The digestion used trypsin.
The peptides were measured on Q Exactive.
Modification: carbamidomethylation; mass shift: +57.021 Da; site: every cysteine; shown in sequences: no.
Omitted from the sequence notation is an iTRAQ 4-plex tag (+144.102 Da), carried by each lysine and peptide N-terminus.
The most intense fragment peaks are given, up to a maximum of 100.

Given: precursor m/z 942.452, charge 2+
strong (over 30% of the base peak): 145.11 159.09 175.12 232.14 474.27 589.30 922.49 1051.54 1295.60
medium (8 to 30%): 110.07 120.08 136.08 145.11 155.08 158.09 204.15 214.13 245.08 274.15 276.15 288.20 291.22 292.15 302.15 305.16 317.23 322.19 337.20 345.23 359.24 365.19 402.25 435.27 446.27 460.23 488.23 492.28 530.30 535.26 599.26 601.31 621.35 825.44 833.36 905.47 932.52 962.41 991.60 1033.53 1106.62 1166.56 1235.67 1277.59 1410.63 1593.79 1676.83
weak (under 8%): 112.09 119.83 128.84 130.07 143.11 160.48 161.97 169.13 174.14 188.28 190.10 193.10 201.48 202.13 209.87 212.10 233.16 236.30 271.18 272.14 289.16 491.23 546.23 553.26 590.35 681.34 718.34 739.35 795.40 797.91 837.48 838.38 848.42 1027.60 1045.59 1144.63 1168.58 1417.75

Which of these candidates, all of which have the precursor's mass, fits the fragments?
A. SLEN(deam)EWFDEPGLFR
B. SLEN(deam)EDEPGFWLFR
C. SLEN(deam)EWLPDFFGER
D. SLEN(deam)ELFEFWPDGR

SLEN(deam)EDEPGFWLFR, choice B. Looking at matched b and y ions, we get 11 for A, 17 for B, 9 for C and 9 for D.

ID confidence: 99%
Ions assigned:
112.09 imm R-NH3
120.08 imm F
145.11 tag ion
155.08 int PG
158.09 y1-NH3
159.09 imm W
175.12 y1
204.15 a1
232.14 b1
245.08 int EN(deam)
302.15 int PGF
305.16 y2-NH3
317.23 a2
322.19 y2
345.23 b2
435.27 y3
446.27 a3
474.27 b3
488.23 int PGFW
589.30 b4
601.31 int PGFWL
621.35 y4
718.34 b5
825.44 y6
833.36 b6
905.47 y7-NH3
922.49 y7
962.41 b7
1033.53 y8-H2O
1051.54 y8
1166.56 y9
1277.59 y10-H2O
1295.60 y10
1410.63 y11